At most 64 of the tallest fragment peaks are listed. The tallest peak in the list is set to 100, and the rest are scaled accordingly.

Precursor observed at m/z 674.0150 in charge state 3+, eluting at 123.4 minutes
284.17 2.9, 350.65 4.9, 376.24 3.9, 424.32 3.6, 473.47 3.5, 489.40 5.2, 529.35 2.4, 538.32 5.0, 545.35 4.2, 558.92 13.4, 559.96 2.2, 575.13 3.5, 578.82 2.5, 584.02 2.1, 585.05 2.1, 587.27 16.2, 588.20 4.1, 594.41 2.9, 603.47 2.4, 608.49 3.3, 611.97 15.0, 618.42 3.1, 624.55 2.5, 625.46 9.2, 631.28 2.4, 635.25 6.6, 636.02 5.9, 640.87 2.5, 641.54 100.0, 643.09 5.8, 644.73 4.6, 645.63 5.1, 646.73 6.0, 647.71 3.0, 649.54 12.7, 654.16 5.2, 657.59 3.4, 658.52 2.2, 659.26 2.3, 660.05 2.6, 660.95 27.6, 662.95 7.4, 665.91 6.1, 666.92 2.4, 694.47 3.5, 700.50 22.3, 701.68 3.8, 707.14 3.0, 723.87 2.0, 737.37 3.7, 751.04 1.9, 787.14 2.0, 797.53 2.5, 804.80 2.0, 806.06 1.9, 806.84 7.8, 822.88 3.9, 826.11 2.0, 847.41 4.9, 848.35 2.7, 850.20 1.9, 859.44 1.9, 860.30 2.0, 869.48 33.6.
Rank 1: [TMT6plex]-EHQIS[Phospho]PGDFPNLK[TMT6plex]
Est. probability: 0.99
Modifications: a TMT 6/10/11-plex tag on the N-terminus, phosphorylation on S5 and a TMT 6/10/11-plex tag on K13
Chemical formula: C82[13C]8H141N20[15N]2O28P
Matched intensity: 49%
Backbone bonds with an ion: 7 of 12
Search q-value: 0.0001
Species: Mus musculus
Observed mass: 2019.023 Da
Order not fixed by the main ion series: E1-I4, P6-D8
Fragment ions:
284.17 2.9 = n/a, 350.65 4.9 = n/a, 376.24 3.9 = y1, 424.32 3.6 = n/a, 473.47 3.5 = n/a, 489.40 5.2 = y2, 529.35 2.4 = n/a, 538.32 5.0 = b8-H3PO4 2+, 545.35 4.2 = n/a, 558.92 13.4 = y8 2+, 559.96 2.2 = n/a, 575.13 3.5 = n/a, 578.82 2.5 = n/a, 584.02 2.1 = n/a, 585.05 2.1 = n/a, 587.27 16.2 = b8 2+, 588.20 4.1 = n/a, 594.41 2.9 = n/a, 603.47 2.4 = y3, 608.49 3.3 = n/a, 611.97 15.0 = b9-H3PO4 2+, 618.42 3.1 = n/a, 624.55 2.5 = n/a, 625.46 9.2 = n/a, 631.28 2.4 = n/a, 635.25 6.6 = n/a, 636.02 5.9 = n/a, 640.87 2.5 = n/a, 641.54 100.0 = precursor-H3PO4 3+, 643.09 5.8 = n/a, 644.73 4.6 = n/a, 645.63 5.1 = n/a, 646.73 6.0 = n/a, 647.71 3.0 = n/a, 649.54 12.7 = n/a, 654.16 5.2 = n/a, 657.59 3.4 = n/a, 658.52 2.2 = n/a, 659.26 2.3 = n/a, 660.05 2.6 = n/a, 660.95 27.6 = b9 2+, 662.95 7.4 = n/a, 665.91 6.1 = n/a, 666.92 2.4 = n/a, 694.47 3.5 = n/a, 700.50 22.3 = y4, 701.68 3.8 = y4 isotope, 707.14 3.0 = n/a, 723.87 2.0 = n/a, 737.37 3.7 = b4, 751.04 1.9 = n/a, 787.14 2.0 = n/a, 797.53 2.5 = n/a, 804.80 2.0 = n/a, 806.06 1.9 = n/a, 806.84 7.8 = n/a, 822.88 3.9 = n/a, 826.11 2.0 = n/a, 847.41 4.9 = n/a, 848.35 2.7 = n/a, 850.20 1.9 = n/a, 859.44 1.9 = n/a, 860.30 2.0 = n/a, 869.48 33.6 = n/a.

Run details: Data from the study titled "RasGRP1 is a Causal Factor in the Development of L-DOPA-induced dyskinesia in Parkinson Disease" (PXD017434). In terms of species, the sample is from Mus musculus. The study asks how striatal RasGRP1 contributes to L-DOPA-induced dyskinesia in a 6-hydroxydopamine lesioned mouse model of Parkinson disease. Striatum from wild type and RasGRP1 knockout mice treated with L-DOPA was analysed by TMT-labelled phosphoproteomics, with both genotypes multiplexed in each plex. The sample: material: striatum; treatment: L-DOPA; extract: phosphopeptide enrichment (Fe-NTA). Protease for the digest: trypsin. Peptides were fragmented with CID and the spectra were recorded on Orbitrap Fusion. The fragment scans are low resolution (about ±0.5 m/z).